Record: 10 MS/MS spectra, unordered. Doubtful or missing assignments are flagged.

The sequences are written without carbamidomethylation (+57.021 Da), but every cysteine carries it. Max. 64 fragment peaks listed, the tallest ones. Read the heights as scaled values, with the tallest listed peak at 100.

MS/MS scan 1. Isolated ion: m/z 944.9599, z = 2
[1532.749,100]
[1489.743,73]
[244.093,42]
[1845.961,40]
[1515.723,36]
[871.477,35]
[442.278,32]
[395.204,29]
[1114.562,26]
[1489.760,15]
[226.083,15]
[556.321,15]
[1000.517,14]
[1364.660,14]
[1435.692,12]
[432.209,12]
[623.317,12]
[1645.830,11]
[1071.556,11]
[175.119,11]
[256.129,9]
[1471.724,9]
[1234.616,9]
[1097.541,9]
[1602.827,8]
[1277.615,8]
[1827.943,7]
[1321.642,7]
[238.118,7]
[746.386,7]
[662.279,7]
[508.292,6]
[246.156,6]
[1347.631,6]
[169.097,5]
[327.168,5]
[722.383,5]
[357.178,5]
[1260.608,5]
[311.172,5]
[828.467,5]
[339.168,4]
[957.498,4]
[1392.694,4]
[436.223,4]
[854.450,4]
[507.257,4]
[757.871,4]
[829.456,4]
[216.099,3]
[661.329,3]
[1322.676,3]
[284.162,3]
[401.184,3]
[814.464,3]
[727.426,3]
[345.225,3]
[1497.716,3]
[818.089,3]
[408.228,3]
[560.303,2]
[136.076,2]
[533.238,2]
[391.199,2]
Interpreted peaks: 175.119 is y1, 246.156 is y2, 345.225 is y3, 442.278 is y4, 556.321 is y5, 727.426 is y6, 871.477 is y8, 1000.517 is y9, 1114.562 is y10, 1277.615 is y11, 1364.660 is y12, 1435.692 is y13, 1532.749 is y14, 1645.830 is y15, 244.093 is b2, 357.178 is b3, 854.450 is y8-NH3, 1097.541 is y10-NH3, 1260.608 is y11-NH3, 1347.631 is y12-NH3, 1515.723 is y14-NH3, 757.871 is y14-H2O++, 226.083 is b2-H2O, 339.168 is b3-H2O, 436.223 is b4-H2O, 507.257 is b5-H2O, 216.099 is a2, 169.097 is int. PA, 238.118 is int. PAS-H2O, 256.129 is int. PAS, 311.172 is int. NPV, 533.238 is int. PASYN, 662.279 is int. PASYNE, 136.076 is imm. Y
Likeliest peptide: ENLPASYNEGSK(carb)NPVAR
Estimated confidence: probable, 90%
Calculated mass: 1887.9075 Da; Backbone bonds with an ion: 14 of 16; Neutral mass: 1887.905 Da

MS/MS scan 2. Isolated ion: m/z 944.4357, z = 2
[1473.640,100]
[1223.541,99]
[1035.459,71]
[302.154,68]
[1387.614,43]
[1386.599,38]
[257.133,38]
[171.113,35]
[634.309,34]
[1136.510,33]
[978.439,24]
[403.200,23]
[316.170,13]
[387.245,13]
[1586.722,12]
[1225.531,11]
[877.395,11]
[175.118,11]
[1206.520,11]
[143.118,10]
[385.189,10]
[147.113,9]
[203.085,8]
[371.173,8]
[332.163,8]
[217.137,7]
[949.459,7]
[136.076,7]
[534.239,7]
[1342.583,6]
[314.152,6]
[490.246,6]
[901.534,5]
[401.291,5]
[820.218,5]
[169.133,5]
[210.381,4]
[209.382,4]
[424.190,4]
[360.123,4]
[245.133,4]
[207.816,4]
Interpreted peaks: 147.113 is y1, 490.246 is y4, 634.309 is y6, 877.395 is y9, 978.439 is y10, 1035.459 is y11, 1136.510 is y12, 1223.541 is y13, 1386.599 is y14, 1473.640 is y15, 1586.722 is y16, 171.113 is b2, 302.154 is b3, 1206.520 is y13-NH3, 143.118 is a2, 203.085 is int. AM, 217.137 is int. ML-CO, 245.133 is int. ML, 314.152 is int. MLS-H2O, 316.170 is int. AML, 332.163 is int. MLS, 403.200 is int. AMLS, 136.076 is imm. Y, 1387.614 is y14 iso1
Likeliest peptide: VAMLSYSTGTS(fo)GAGSDVEK
Estimated confidence: likely, 80%
Next best: VAMLSYSTGT(fo)SGAGSDVEK (unlikely, 5%)
Positional isomers that this scan does not fully resolve.
Neutral mass: 1886.857 Da

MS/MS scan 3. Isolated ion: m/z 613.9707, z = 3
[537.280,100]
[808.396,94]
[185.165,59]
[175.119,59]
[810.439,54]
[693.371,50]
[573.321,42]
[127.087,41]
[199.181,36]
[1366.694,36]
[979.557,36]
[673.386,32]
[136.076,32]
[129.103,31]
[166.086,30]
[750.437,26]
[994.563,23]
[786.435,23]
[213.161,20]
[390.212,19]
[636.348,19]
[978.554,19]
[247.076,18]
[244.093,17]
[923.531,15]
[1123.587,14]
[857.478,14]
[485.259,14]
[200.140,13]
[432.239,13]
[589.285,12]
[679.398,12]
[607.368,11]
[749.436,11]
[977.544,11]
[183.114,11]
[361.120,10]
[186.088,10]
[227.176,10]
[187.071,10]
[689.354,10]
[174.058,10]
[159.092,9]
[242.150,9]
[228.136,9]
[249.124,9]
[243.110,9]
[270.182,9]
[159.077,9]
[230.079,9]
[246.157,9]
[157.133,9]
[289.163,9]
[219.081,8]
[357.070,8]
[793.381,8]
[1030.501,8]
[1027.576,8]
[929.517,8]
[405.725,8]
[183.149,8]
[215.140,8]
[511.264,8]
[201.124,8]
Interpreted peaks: 175.119 is y1, 246.157 is y2, 432.239 is y3, 673.386 is y5, 810.439 is y6, 405.725 is y6++, 923.531 is y7, 994.563 is y8, 1366.694 is y11, 247.076 is b2, 361.120 is b3, 977.544 is y8-NH3, 219.081 is a2, 159.092 is imm. W
Likeliest peptide: MDNINEEALHQIWAR
Estimated confidence: probable, 90%
Calculated mass: 1838.8734 Da; Backbone bonds with an ion: 10 of 14; Neutral mass: 1838.890 Da

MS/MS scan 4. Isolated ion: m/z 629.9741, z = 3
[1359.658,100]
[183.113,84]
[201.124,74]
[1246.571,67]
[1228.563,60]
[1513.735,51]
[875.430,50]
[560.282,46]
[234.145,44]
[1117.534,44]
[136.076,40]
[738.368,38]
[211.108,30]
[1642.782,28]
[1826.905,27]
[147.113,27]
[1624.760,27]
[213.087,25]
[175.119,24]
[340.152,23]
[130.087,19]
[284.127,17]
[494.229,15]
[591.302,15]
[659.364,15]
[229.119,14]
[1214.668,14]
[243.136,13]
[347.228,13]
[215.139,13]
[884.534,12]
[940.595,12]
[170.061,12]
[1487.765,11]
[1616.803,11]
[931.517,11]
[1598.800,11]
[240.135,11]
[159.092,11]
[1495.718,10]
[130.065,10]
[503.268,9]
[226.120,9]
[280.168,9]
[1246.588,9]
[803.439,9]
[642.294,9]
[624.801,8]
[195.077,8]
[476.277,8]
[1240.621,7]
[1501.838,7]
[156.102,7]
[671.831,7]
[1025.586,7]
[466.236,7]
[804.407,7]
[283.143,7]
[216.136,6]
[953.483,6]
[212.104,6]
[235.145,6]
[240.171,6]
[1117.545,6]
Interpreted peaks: 147.113 is y1, 234.145 is y2, 347.228 is y3, 476.277 is y4, 591.302 is y5, 738.368 is y6, 875.430 is y7, 1117.534 is y9, 1246.571 is y10, 1359.658 is y11, 229.119 is b2, 130.087 is y1-NH3, 216.136 is y2-H2O, 1228.563 is y10-H2O, 1513.735 is y12-NH3, 1642.782 is y13-NH3, 211.108 is b2-H2O, 340.152 is b3-H2O, 201.124 is a2, 215.139 is int. LE-CO, 243.136 is int. LE, 235.145 is y2 iso1
Likeliest peptide: EVEK(carb)LENQHFDEISK
Estimated confidence: probable, 90%
Calculated mass: 1886.9010 Da; Backbone bonds with an ion: 11 of 14; Neutral mass: 1886.900 Da

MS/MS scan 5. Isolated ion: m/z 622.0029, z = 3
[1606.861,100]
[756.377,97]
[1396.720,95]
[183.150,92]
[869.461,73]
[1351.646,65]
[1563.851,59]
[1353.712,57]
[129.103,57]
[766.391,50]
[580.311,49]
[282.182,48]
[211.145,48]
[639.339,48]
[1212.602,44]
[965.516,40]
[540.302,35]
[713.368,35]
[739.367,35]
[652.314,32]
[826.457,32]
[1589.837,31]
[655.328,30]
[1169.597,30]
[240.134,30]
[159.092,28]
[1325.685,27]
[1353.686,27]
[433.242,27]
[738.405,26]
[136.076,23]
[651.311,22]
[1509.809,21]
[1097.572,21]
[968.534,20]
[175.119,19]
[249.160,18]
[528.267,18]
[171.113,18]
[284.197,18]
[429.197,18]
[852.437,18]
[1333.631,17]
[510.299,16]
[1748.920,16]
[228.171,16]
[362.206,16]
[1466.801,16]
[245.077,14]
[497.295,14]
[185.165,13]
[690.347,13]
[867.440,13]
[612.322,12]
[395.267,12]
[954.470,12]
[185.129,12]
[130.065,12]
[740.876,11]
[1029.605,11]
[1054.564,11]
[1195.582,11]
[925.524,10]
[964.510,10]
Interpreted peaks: none
Likeliest peptide: no reliable match
Neutral mass: 1862.987 Da

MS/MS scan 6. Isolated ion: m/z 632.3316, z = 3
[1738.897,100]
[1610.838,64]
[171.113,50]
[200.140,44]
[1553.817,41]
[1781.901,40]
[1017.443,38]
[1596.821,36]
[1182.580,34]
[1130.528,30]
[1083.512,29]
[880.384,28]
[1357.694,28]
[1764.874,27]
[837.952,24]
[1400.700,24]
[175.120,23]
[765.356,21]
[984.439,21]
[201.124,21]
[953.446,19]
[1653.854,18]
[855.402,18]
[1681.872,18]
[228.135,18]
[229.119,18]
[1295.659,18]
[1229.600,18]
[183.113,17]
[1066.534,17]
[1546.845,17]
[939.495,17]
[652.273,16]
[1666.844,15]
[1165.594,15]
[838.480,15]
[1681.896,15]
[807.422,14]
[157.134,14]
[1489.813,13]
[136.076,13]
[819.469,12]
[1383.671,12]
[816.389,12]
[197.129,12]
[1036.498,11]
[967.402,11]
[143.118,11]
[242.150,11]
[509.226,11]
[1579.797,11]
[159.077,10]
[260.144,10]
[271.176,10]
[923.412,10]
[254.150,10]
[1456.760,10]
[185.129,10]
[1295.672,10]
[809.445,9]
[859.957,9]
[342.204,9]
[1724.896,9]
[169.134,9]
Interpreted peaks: none
Likeliest peptide: no peptide assigned
Neutral mass: 1893.973 Da

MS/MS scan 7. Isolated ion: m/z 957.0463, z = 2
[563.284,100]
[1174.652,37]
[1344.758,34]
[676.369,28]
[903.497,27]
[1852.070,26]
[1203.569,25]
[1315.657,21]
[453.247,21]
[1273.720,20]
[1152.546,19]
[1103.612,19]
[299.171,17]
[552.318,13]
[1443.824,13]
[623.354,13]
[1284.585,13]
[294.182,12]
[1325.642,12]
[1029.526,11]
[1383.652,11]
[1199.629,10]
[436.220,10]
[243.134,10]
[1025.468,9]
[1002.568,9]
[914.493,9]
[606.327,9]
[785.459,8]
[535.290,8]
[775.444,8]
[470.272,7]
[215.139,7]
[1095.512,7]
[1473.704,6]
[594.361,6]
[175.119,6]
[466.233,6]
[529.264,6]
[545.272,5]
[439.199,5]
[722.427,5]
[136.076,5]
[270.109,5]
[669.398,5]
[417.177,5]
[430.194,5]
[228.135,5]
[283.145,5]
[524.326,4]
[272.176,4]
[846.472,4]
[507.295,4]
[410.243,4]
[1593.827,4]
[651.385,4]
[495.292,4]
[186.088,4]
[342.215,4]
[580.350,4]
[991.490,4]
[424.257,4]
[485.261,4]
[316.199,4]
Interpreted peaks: 294.182 is y2, 466.233 is y4, 563.284 is y5, 676.369 is y6, 775.444 is y7, 846.472 is y8, 903.497 is y9, 1002.568 is y10, 1103.612 is y11, 552.318 is y11++, 1174.652 is y12, 1273.720 is y13, 1344.758 is y14, 1443.824 is y15, 186.088 is b2, 299.171 is b3, 470.272 is b4, 545.272 is y5-H2O, 453.247 is b4-NH3, 623.354 is b6-NH3, 228.135 is int. VGA, 270.109 is int. PGD, 342.215 is int. GLK(carb), 417.177 is int. PGDF
Likeliest peptide: QGLK(carb)VAVATVGAVLPGDFK
Estimated confidence: probable, 90%
Calculated mass: 1912.0782 Da; Backbone bonds with an ion: 15 of 18; From protein: Phenylalanine--tRNA ligase beta subunit (pheT, A0A4Q2E862); Neutral mass: 1912.078 Da

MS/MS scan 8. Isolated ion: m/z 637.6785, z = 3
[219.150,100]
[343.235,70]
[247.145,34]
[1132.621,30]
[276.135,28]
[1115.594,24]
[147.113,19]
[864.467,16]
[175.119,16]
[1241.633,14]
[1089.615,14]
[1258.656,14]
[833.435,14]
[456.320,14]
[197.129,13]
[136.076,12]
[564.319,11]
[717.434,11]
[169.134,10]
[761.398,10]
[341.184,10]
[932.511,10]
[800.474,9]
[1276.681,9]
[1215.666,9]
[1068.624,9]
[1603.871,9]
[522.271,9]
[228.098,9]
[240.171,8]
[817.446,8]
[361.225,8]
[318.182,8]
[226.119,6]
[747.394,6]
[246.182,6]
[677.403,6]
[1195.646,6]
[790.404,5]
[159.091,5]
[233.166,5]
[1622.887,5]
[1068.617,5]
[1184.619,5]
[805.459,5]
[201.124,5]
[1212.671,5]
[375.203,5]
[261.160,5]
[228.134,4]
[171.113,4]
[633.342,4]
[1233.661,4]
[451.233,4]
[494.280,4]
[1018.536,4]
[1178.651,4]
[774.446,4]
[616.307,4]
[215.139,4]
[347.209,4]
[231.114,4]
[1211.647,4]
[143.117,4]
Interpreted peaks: 147.113 is y1, 246.182 is y2, 343.235 is y3, 456.320 is y4, 717.434 is y6, 864.467 is y7, 1132.621 is y9, 1276.681 is y11, 247.145 is b2, 318.182 is b3, 375.203 is b4, 522.271 is b5, 833.435 is b15++, 800.474 is y7-CH4SO, 1018.536 is y8-NH3, 1068.624 is y9-CH4SO, 1115.594 is y9-NH3, 1212.671 is y11-CH4SO, 1258.656 is y11-H2O, 761.398 is b8-H2O, 219.150 is a2, 347.209 is a4, 494.280 is a5, 143.117 is int. VA-CO, 169.134 is int. PV-CO, 171.113 is int. VA, 197.129 is int. PV, 228.134 is int. VAG, 233.166 is int. FI-CO, 261.160 is int. FI, 276.135 is int. AGF, 790.404 is int. PK(carb)M(ox)NFL
Likeliest peptide: FVAGFIGSPK(carb)M(ox)NFLPVK
Estimated confidence: probable, 90%
Calculated mass: 1910.0124 Da; Backbone bonds with an ion: 12 of 16; Neutral mass: 1910.014 Da

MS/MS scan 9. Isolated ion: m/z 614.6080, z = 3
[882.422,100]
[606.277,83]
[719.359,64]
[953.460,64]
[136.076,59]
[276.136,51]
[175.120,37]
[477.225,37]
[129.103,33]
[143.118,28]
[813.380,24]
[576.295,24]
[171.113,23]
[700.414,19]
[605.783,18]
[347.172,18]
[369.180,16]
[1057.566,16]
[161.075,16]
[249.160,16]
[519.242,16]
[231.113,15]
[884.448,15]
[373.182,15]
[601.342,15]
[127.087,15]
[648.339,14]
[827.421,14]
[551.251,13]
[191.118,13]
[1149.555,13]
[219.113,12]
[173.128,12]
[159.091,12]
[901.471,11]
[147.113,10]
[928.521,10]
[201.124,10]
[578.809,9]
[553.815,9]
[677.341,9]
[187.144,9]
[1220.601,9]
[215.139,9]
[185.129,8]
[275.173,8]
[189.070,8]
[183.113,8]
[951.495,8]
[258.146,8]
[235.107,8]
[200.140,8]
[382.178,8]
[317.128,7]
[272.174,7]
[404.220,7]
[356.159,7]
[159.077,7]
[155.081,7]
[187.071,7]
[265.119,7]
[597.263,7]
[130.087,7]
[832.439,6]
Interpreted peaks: 175.120 is y1, 477.225 is y4, 576.295 is y5, 901.471 is y8, 189.070 is b2, 317.128 is b3, 827.421 is y7-NH3, 884.448 is y8-NH3, 161.075 is a2
Likeliest peptide: GMQFDAGSM(ox)GPK(carb)VAACR
Estimated confidence: possible, 40%
Neutral mass: 1840.802 Da

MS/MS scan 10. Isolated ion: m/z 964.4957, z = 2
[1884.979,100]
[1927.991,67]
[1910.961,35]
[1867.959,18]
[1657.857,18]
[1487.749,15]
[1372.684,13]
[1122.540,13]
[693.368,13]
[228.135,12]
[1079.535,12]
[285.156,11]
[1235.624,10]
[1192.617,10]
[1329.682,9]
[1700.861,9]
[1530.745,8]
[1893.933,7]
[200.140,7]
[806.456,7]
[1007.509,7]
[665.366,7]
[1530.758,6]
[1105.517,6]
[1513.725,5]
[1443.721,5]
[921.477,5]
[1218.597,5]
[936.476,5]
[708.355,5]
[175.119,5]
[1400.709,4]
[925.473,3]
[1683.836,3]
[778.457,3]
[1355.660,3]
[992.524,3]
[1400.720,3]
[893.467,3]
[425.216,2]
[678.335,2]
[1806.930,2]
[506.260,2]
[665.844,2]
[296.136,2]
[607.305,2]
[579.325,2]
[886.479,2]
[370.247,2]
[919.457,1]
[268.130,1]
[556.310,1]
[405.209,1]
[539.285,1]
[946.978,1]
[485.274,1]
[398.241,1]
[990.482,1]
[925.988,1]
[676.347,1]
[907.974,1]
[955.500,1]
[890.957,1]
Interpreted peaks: 175.119 is y1, 405.209 is y3, 506.260 is y4, 607.305 is y5, 708.355 is y6, 936.476 is y8, 1007.509 is y9, 1122.540 is y10, 1235.624 is y11, 1372.684 is y12, 1443.721 is y13, 1530.745 is y14, 1700.861 is y16, 228.135 is b2, 285.156 is b3, 398.241 is b4, 485.274 is b5, 556.310 is b6, 693.368 is b7, 806.456 is b8, 921.477 is b9, 992.524 is b10, 919.457 is y8-NH3, 990.482 is y9-NH3, 1105.517 is y10-NH3, 1218.597 is y11-NH3, 1355.660 is y12-NH3, 678.335 is y12-NH3++, 1513.725 is y14-NH3, 1683.836 is y16-NH3, 268.130 is b3-NH3, 539.285 is b6-NH3, 676.347 is b7-NH3, 200.140 is a2, 370.247 is a4, 665.366 is a7, 778.457 is a8, 955.500 is prec-H2O++, 1927.991 is prec, 296.136 is int. SAH
Likeliest peptide: NIGISAHIDAGK(carb)TTTTER
Estimated confidence: probable, 90%
Calculated mass: 1926.9759 Da; Backbone bonds with an ion: 14 of 17; Neutral mass: 1926.977 Da

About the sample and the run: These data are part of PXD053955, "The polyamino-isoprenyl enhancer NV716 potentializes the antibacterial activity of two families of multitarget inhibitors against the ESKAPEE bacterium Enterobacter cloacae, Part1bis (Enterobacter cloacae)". Source organism: Enterobacter cloacae. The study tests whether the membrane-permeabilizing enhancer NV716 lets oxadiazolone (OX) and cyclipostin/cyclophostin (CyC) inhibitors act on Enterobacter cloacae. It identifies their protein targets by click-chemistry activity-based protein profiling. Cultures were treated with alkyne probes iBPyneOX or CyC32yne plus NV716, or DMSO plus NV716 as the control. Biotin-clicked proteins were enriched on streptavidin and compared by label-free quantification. The proteins underwent trypsin digestion. The peptides were measured on Q Exactive Plus. The peak lists were processed by MaxQuant, which moves fragments of known charge to their 1+ m/z.